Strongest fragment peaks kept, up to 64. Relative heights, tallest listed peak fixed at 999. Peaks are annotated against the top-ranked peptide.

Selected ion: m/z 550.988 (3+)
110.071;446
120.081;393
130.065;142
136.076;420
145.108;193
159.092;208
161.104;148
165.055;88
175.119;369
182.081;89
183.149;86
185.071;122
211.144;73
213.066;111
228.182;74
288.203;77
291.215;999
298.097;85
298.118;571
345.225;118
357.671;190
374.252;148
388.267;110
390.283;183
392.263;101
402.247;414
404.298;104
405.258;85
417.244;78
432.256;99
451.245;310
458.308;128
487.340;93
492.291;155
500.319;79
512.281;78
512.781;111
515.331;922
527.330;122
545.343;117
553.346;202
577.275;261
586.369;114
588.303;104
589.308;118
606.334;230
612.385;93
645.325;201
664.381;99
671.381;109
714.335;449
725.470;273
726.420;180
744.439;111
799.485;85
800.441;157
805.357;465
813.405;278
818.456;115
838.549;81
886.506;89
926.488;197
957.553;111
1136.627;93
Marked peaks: y1 +R = 175.119 | y3 +LE = 417.244 | y4 +C(cam) = 577.275 | y5 +H = 714.335 | y5++ = 357.671 | y6 +V = 813.405 | y7 +L = 926.488 | y9 +PI = 1136.627 | b3 +(itraq4)-SGI = 402.247 | b4 +L = 515.331 | b5 +P = 612.385 | b6 +I = 725.470 | b7 +L = 838.549 | a3 = 374.252 | a4 = 487.340 | imm. H = 110.071 | cleaved tag = 145.108
Possible identities:
1) (itraq4)-SGILPILVHC(cam)LER (99%)
Mods: an iTRAQ 4-plex tag on the N-terminus and carbamidomethylation on C10
Chemical formula: C71[13C]3H127N20[15N]O19S
Calculated monoisotopic mass: 1649.9409 Da
Intensity explained: 36%
Backbone bonds with an ion: 9 of 12
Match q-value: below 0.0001
Protein's organism: Mus musculus
Observed mass: 1649.942 Da

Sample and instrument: Taxon: Mus musculus. Sample details: material: sperm; itraq mix: Cmtm4 knockout and wild type. Proteins were proteolysed with trypsin. Recorded on Q Exactive.